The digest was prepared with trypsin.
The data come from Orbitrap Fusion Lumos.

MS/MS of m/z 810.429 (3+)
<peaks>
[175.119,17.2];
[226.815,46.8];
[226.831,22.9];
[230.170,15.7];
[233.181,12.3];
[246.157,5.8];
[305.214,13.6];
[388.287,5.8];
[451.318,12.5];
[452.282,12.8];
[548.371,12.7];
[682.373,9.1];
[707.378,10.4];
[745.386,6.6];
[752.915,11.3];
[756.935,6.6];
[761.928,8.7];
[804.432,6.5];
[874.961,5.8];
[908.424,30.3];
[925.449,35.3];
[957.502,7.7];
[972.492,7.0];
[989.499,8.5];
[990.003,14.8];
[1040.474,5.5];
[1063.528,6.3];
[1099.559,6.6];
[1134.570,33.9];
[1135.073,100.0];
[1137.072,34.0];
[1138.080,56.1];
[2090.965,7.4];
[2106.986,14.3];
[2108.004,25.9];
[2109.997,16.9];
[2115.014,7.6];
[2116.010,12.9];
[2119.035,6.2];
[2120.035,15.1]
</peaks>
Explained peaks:
mz,ion
175.119,y1
246.157,y2
305.214,tag ion
452.282,b1
682.373,b3
707.378,y6
752.915,b8++
804.432,prec-H2O+++
908.424,y7-NH3
925.449,y7
957.502,b6
989.499,y14++
990.003,y14++ 13C
1040.474,y8
Rank 1: [+304.2071]-FTEGAFK[+304.2071]DW[+31.9898]GYQLAR, 90%
PTMs: a TMTpro tag on the N-terminus, a TMTpro tag on K7 and dioxidation on W9
Theoretical neutral mass: 2428.2672 Da
Neutral mass: 2428.265 Da
Stretches of unproven order: T2-E3, G4-F6, G10-L13